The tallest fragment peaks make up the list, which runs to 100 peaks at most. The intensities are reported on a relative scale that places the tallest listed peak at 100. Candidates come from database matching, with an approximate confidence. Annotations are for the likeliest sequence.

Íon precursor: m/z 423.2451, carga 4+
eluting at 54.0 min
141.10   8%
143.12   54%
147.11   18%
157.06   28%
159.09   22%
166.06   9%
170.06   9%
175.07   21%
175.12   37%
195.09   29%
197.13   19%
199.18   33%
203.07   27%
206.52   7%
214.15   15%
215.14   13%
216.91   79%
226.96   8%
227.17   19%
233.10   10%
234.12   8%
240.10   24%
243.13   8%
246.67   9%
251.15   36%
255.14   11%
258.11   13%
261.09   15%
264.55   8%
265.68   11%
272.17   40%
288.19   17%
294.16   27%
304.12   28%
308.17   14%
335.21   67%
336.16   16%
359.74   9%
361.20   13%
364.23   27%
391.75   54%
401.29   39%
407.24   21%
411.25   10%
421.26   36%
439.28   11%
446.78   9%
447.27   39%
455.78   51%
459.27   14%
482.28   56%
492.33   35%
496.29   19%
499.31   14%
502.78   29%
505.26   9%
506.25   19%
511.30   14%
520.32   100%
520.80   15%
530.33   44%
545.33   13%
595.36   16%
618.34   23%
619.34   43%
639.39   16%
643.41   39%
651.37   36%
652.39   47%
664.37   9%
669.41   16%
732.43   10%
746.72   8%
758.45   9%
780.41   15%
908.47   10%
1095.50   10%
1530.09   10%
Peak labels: 175.12 is y1, 195.09 is int. HG, 199.18 is a2, 227.17 is b2, 233.10 is int. ME-CO, 240.10 is int. EQ-H2O, 251.15 is int. LH, 255.14 is y2-NH3, 258.11 is int. EQ, 261.09 is int. ME, 272.17 is y2, 294.16 is int. HGV, 335.21 is y6++, 364.23 is b3, 391.75 is y7++, 407.24 is int. LHGV, 411.25 is y3-NH3, 421.26 is b4, 447.27 is y8-NH3++, 455.78 is y8++, 482.28 is y4-NH3, 492.33 is a5, 499.31 is y4, 511.30 is y9-H2O++, 520.32 is b5, 651.37 is b6, 652.39 is y6-NH3, 669.41 is y6, 780.41 is b7, 908.47 is b8
Suggested sequence: LLHGVMEQLGIARPR (very strong)
Mods: none
Elemental formula: C74H128N24O19S
Theoretical neutral mass: 1688.9508 Da
Precursor mass error: +0.3 ppm
Share of listed intensity explained: 51%
Cleavages seen: 11 of 14
Protein: Neuroendocrine protein 7B2 (SCG5, A0A3S5ZPW1)
Position in protein: 55-69
Observed mass: 1688.951 Da
Order taken from the database: G10-I11, A12-R13

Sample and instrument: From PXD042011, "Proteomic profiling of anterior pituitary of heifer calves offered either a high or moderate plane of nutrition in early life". The material is from Bos taurus. Sample details: material: anterior pituitary; time: 21 weeks of age. The digesting enzyme was trypsin. The instrument was Q Exactive HF, and the fragmentation method was HCD.